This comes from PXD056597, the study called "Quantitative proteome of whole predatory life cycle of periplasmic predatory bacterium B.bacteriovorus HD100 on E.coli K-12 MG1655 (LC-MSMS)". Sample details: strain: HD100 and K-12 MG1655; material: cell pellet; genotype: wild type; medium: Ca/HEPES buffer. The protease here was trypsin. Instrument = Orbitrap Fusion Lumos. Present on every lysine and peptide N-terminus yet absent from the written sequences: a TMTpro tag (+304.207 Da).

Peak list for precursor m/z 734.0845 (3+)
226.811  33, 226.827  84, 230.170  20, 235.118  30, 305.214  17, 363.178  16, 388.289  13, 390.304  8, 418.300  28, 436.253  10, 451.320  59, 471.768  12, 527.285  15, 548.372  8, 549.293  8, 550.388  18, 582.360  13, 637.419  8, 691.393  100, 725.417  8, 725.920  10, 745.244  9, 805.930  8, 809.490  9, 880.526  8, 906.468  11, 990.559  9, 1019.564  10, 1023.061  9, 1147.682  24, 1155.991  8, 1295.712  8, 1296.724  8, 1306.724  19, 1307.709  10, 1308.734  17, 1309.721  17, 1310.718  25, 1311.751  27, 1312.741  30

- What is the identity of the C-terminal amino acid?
  Lysine [K].

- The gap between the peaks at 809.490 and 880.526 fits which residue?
  The separation is 71.036, consistent with alanine (A) at residue mass 71.037.

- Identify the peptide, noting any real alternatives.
  #1 LSADPHQPAVANLMK [almost certain, 99%]

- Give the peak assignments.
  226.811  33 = ?, 226.827  84 = ?, 230.170  20 = ?, 235.118  30 = ?, 305.214  17 = tag ion, 363.178  16 = internal PHQ, 388.289  13 = ?, 390.304  8 = a1+, 418.300  28 = b1+, 436.253  10 = ?, 451.320  59 = y1+, 471.768  12 = ?, 527.285  15 = b7++, 548.372  8 = a3+, 549.293  8 = ?, 550.388  18 = ?, 582.360  13 = y2+, 637.419  8 = ?, 691.393  100 = b4+, 725.417  8 = ?, 725.920  10 = ?, 745.244  9 = ?, 805.930  8 = ?, 809.490  9 = y4+, 880.526  8 = y5+, 906.468  11 = ?, 990.559  9 = ?, 1019.564  10 = ?, 1023.061  9 = ?, 1147.682  24 = y8+, 1155.991  8 = ?, 1295.712  8 = ?, 1296.724  8 = ?, 1306.724  19 = ?, 1307.709  10 = ?, 1308.734  17 = ?, 1309.721  17 = ?, 1310.718  25 = ?, 1311.751  27 = ?, 1312.741  30 = ?

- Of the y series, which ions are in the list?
  y1, y2, y4, y5 and y8.

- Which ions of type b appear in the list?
  b1, b4 and b7.